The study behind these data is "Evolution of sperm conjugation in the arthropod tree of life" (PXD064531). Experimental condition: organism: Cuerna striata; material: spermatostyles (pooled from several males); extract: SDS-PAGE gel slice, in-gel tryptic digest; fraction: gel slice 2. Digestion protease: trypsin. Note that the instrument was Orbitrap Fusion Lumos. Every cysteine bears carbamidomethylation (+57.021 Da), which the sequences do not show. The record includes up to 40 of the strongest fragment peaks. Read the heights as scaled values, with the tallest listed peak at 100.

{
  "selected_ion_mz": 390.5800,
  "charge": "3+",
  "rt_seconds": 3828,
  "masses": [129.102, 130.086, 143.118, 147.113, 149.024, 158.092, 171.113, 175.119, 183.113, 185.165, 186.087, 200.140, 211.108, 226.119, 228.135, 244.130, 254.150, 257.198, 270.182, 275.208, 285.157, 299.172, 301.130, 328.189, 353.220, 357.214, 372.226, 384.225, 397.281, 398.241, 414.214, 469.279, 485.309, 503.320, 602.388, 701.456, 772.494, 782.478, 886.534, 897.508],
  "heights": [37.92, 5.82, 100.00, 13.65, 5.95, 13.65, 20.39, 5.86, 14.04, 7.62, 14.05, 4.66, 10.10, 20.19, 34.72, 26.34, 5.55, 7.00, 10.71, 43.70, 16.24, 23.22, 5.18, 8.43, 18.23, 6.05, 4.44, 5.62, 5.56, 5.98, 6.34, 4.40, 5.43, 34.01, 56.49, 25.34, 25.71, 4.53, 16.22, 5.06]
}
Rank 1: GLLNAVVIDKK (0.99)
Theoretical neutral mass: 1168.7180 Da
Explained intensity: 83%
Precursor neutral mass: 1168.718 Da
What each peak is:
  129.102 y1-H2O
  130.086 y1-NH3
  143.118 a2
  147.113 y1
  158.092 internal-NA-CO
  171.113 b2
  186.087 internal-NA
  200.140 internal-LN-CO
  228.135 internal-LN
  244.130 internal-DK
  257.198 y2-H2O
  270.182 internal-AVV
  275.208 y2
  285.157 internal-NAV
  299.172 internal-LNA
  328.189 internal-VID
  357.214 internal-IDK
  372.226 y3-H2O
  384.225 internal-NAVV
  398.241 b4
  469.279 b5
  485.309 y4-H2O
  503.320 y4
  602.388 y5
  701.456 y6
  772.494 y7
  886.534 y8